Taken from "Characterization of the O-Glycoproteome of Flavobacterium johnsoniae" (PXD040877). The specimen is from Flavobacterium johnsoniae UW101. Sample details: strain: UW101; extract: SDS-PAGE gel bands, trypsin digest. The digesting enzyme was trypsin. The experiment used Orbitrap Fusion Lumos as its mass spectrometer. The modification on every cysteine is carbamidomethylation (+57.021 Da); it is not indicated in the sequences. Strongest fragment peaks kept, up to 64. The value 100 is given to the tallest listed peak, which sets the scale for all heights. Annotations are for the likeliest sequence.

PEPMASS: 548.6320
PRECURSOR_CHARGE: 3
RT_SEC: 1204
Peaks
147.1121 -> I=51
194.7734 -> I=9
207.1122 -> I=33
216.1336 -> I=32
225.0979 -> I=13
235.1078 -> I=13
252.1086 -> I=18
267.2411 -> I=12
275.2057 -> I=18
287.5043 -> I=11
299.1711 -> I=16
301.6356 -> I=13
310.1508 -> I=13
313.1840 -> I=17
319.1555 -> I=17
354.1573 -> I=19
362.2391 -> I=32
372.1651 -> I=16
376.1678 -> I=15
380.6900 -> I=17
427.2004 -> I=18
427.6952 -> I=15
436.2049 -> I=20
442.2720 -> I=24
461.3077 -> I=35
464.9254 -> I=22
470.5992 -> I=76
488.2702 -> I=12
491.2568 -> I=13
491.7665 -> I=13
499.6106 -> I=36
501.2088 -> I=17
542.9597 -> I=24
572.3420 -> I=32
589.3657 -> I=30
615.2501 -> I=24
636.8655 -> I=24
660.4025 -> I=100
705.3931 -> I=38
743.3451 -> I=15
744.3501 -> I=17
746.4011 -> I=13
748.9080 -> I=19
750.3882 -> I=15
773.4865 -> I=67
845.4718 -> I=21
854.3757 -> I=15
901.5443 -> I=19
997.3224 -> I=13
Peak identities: 147.1121 (y1), 275.2057 (y2), 362.2391 (y3), 461.3077 (y4), 589.3657 (y5), 660.4025 (y6), 773.4865 (y7), 901.5443 (y8), 572.3420 (y10^2), 636.8655 (y11^2), 705.3931 (y12^2), 470.5992 (y12^3), 748.9080 (y13^2), 499.6106 (y13^3), 235.1078 (b2), 372.1651 (b3), 501.2088 (b4), 615.2501 (b5), 743.3451 (b6), 436.2049 (b7^2), 442.2720 (y8-18^2), 354.1573 (b3-18), 854.3757 (b7-17), 427.2004 (b7-18^2), 427.6952 (b7-17^2), 207.1122 (a2), 542.9597 (precursor-17^3), 216.1336 (SK internal), 225.0979 (SH internal), 299.1711 (AQV internal), 313.1840 (QLA internal)
Best match: FSHENKQLAQVSKK [0.99]
Modified residues: none
Precursor mass error: -3.0 ppm
Matched intensity: 77%
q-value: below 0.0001
Source protein: Scramblase family protein (Fjoh_5036, A5F9T2)
Taxon: Flavobacterium johnsoniae
Measured neutral mass: 1642.874 Da
Residues whose order the peaks leave open: none